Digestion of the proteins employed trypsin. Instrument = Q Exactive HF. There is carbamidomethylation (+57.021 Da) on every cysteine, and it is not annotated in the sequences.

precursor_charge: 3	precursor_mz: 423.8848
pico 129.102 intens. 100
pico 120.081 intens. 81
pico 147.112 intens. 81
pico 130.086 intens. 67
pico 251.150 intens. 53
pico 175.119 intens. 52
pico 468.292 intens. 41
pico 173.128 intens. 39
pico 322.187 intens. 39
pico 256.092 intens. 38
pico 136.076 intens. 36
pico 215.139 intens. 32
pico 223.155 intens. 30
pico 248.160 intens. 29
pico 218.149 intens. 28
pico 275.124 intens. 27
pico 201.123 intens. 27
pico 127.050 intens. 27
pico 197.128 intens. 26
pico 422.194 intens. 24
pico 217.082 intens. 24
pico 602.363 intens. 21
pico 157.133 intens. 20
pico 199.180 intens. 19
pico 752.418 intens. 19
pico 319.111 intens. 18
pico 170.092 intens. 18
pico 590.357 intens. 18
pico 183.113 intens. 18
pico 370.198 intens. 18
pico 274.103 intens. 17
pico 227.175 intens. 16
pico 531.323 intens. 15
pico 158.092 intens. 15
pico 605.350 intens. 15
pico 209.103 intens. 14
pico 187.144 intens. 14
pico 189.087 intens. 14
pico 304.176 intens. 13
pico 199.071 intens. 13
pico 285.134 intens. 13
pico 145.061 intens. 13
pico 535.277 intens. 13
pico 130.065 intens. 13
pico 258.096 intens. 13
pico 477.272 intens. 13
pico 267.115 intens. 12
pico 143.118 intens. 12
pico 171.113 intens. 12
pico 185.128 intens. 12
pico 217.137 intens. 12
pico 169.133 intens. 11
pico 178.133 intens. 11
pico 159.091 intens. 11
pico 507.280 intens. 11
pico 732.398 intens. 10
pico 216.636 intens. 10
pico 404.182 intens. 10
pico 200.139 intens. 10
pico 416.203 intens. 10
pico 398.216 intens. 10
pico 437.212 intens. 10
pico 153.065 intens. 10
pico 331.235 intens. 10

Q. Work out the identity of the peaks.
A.
147.112	y1 +K
218.149	y2 +A
331.235	y3 +L
468.292	y4 +H
605.350	y5 +H
752.418	y6 +F
129.102	y1-H2O
130.086	y1-NH3
200.139	y2-H2O
201.123	y2-NH3
256.092	internal GSE-H2O
274.103	internal GSE
322.187	internal HLA
398.216	internal IFH
422.194	internal FHH
535.277	internal IFHH
120.081	imm F

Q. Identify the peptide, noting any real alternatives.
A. MGSEIFHHLAK
How sure: secure, 99%

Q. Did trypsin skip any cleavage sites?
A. Count: 0.

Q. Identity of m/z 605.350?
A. The peak at m/z 605.350 belongs to y5, i.e. the last 5 residues (HHLAK), charge 1+.

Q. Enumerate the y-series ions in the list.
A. y1, y2, y3, y4, y5 and y6.

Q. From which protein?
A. Enolase (eno, B4EUF7, Proteus mirabilis), residues 185 to 195.